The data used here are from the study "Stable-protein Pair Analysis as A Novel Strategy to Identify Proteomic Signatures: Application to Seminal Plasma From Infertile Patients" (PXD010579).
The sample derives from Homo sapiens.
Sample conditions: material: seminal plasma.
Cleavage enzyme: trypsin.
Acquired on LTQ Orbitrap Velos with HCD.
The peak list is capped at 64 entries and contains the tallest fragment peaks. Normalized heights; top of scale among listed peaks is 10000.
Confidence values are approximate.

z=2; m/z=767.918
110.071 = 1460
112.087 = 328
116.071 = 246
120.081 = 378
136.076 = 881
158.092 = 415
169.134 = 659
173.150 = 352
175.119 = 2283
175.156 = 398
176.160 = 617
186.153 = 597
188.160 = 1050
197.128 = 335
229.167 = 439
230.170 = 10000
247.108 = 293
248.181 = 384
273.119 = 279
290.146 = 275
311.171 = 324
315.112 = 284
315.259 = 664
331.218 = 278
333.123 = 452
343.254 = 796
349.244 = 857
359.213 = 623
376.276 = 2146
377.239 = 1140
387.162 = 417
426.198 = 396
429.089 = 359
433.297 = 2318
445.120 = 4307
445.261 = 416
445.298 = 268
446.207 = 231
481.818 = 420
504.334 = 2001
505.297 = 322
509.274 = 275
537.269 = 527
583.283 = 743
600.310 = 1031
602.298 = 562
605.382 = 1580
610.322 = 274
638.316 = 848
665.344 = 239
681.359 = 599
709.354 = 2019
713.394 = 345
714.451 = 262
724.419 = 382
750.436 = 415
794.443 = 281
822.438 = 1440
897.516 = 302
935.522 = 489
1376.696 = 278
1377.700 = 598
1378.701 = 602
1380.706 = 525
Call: (+229.16)-FC(+57.02)TALLPVNDR
Confidence: very high, 99%
Calculated mass: 1533.8176 Da
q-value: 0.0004
Protein's organism: Homo sapiens
Precursor neutral mass: 1533.821 Da
Residues the ladder does not order: P7-N9
Fragment matches: 112.087 is imm. R-NH3, 120.081 is imm. F, 158.092 is y1-NH3+, 175.119 is y1+, 230.170 is whole tag, 273.119 is y2-NH3+, 290.146 is y2+, 311.171 is int. PVN, 315.112 is int. C(+57.02)TA-H2O, 333.123 is int. C(+57.02)TA, 349.244 is a1+, 377.239 is b1+, 387.162 is y3-NH3+, 426.198 is int. PVND, 446.207 is int. C(+57.02)TAL, 509.274 is a2+, 537.269 is b2+, 583.283 is y5-NH3+, 600.310 is y5+, 610.322 is a3+, 638.316 is b3+, 681.359 is a4+, 709.354 is b4+, 713.394 is y6+, 794.443 is a5+, 822.438 is b5+, 897.516 is y8+, 935.522 is b6+